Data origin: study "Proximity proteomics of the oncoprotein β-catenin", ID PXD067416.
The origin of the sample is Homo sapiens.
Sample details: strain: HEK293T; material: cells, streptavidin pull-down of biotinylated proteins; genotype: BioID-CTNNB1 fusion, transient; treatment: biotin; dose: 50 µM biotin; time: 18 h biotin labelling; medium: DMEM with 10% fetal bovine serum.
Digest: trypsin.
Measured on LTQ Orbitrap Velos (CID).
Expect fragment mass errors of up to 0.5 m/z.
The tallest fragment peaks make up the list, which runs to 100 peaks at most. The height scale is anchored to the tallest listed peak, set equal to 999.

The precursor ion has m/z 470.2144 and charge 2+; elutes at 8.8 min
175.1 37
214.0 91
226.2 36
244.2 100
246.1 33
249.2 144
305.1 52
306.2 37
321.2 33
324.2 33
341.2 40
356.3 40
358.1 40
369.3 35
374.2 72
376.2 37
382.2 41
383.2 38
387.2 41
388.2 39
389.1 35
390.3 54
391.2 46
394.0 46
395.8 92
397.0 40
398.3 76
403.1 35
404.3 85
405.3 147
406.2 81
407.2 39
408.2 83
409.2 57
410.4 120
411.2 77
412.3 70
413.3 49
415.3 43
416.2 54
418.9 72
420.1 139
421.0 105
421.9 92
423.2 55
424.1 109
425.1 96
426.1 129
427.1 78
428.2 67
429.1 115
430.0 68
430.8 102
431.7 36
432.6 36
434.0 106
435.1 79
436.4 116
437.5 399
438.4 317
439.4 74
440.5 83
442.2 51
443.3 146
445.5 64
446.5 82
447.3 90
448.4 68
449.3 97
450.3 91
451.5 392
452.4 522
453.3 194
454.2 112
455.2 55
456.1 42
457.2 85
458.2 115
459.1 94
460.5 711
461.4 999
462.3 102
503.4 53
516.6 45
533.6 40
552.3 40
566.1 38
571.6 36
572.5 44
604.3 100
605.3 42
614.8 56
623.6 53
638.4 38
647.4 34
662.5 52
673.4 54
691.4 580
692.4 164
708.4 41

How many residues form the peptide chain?
Residues: 8.

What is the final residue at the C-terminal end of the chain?
Residue: arginine (R).

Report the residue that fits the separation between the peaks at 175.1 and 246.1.
A difference of 71.0 is observed; it matches alanine (A), residue mass 71.0.

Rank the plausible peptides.
TM(ox)STEQAR
Confidence in the match: 99%

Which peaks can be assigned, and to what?
175.1 (y1) | 246.1 (y2) | 249.2 (b2) | 374.2 (y3) | 461.4 (precursor-H2O(2+)) | 604.3 (y5) | 605.3 (y5+i) | 691.4 (y6) | 692.4 (y6+i)

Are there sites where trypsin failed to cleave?
The peptide contains none.